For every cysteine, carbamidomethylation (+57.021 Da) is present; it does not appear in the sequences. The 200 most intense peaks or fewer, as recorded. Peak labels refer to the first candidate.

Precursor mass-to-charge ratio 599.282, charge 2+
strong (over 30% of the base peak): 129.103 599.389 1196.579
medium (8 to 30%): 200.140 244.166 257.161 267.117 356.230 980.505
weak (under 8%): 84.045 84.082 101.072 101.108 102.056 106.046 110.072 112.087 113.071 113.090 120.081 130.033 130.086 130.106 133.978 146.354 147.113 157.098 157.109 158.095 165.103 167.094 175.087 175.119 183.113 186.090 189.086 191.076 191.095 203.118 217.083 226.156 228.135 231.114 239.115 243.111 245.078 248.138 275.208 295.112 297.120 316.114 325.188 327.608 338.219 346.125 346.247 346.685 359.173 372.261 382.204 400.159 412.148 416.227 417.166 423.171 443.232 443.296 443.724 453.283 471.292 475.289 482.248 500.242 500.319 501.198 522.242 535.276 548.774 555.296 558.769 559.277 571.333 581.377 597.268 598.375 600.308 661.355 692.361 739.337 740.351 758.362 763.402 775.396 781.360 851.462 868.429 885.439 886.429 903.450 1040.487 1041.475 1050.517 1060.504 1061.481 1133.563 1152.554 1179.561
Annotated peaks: y(1) +K 147.113, y(2) +K 275.208, y(3) +A 346.247, y(4) +E 475.289, y(6) +AD 661.355, y(7) +N 775.396, y(8) +Q 903.450, y(9) +F 1050.517, b(2) +M[Oxidation]F 295.112, b(3) +Q 423.171, y(1)-H2O 129.103, y(1)-NH3 130.086, y(7)-NH3 758.362, y(8)-H2O 885.439, y(8)-NH3 886.429, b(2)-CH4SO 231.114, b(3)-CH4SO 359.173, a(2) 267.117, Imm-E-H2O 84.045, Imm-K-NH3 84.082, Imm-Q 101.072, Imm-K 101.108, Imm-E 102.056, Imm-F 120.081, y(1)-H2O iso1 130.106
Assignment: M[Oxidation]FQNADEAKK (90%)
Formula: C50H80N14O18S | Theoretical neutral mass: 1196.5496 Da | Intensity explained: 32% | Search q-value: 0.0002 | Protein match: Glutamine synthetase (glnA3, A0ABY3Z7X3)

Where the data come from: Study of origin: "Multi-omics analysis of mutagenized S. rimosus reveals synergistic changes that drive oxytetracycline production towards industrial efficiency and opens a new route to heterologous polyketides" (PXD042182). Sample species: Streptomyces rimosus subsp. rimosus. Sample conditions: material: cells. Protease used: trypsin. These spectra were measured on Q Exactive HF. The software merged each recognised isotope cluster into one peak at charge 1.